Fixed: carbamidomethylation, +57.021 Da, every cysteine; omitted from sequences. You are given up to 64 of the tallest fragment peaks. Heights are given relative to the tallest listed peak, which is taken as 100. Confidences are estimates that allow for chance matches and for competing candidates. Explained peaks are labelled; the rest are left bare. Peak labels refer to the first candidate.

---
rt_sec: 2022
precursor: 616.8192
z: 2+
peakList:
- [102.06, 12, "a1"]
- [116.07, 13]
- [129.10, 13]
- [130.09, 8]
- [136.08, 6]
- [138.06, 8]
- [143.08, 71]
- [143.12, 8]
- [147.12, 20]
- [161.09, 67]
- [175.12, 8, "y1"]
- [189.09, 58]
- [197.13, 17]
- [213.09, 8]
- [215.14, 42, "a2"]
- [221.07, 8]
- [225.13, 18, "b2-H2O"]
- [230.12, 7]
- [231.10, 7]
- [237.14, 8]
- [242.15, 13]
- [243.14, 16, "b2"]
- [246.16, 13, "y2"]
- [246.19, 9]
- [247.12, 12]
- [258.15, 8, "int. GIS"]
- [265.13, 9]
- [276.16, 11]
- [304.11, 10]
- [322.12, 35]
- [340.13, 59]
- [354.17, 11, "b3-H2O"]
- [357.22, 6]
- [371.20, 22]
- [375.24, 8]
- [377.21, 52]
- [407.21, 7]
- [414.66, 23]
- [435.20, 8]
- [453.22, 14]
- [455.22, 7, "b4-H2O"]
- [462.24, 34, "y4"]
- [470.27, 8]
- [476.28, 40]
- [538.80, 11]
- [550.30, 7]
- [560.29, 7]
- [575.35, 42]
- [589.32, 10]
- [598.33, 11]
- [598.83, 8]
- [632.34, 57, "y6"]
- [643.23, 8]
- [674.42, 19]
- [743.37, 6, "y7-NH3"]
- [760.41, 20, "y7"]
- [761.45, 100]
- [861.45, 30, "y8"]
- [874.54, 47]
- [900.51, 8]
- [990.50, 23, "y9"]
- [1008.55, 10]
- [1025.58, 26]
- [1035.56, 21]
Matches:
1. ELETQGISEAR	firm
Modifications: none
Calculated monoisotopic mass: 1231.6044 Da
Mass error: +15.7 ppm
Bonds covered: 7 of 10
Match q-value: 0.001
Order not shown by the fragments: E1-L2, G6-I7, S8-E9

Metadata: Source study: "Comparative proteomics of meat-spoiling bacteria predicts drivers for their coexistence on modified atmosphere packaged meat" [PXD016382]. Sample conditions: material: bacterial cells; medium: meat simulation medium; time: exponential growth phase. Peptides were generated by digestion with trypsin. Spectra were recorded on Q Exactive HF-X using HCD fragmentation.